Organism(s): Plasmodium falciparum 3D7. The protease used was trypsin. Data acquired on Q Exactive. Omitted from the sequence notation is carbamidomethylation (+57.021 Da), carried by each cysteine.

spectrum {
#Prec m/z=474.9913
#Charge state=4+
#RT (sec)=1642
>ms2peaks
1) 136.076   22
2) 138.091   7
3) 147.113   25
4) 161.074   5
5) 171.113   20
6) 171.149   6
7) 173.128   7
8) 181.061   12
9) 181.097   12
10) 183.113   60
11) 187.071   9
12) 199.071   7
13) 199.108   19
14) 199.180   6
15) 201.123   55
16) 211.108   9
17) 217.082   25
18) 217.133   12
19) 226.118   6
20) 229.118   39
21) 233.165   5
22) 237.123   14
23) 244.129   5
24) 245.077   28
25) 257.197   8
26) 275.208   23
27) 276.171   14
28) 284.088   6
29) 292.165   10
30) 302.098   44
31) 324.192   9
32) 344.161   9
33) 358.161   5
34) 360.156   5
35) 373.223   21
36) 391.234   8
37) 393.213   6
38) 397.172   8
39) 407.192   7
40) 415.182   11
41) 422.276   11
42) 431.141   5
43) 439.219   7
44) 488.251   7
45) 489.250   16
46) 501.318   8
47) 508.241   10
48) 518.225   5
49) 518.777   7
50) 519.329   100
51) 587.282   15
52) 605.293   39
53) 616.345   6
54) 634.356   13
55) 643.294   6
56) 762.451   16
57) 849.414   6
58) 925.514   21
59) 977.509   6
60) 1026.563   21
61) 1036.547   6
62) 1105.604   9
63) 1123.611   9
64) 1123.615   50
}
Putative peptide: EVLDEGMPTYKDPFKK, 99%
Molecular formula: C86H133N19O27S
Explained intensity: 75%
Protein match: HSP40, subfamily A (PF3D7_1437900, Q8IL88)
Protein positions: 316-331
Precursor neutral mass: 1895.936 Da
Residues whose order the peaks leave open: E1-V2, L3-G6
Annotation: y4+ at 519.329, a2+ at 201.123, y9+ at 1123.615, int. DEG at 302.098, b2+ at 229.118, int. PTYKD at 605.293, int. DE at 245.077, int. DE-CO at 217.082, y1+ at 147.113, y2+ at 275.208, immonium Y at 136.076, y7+ at 925.514, int. PFK at 373.223, y8+ at 1026.563, int. PT-CO at 171.113, int. PT at 199.108, y6+ at 762.451, int. FK at 276.171, y5+ at 634.356, int. PT-H2O at 181.097, y3+ at 422.276, int. LDEG at 415.182, int. YK at 292.165, int. TYKD at 508.241, int. EG at 187.071, y9-H2O+ at 1105.604, b2-H2O+ at 211.108, b3-H2O+ at 324.192, y4-H2O+ at 501.318, y2-H2O+ at 257.197, b4-H2O+ at 439.219, int. YKD at 407.192, int. KDPF at 488.251, y5-H2O+ at 616.345, int. DEG-H2O at 284.088, int. TYK at 393.213, b6+ at 643.294, int. LDE at 358.161, int. DPF at 360.156, int. KD at 244.129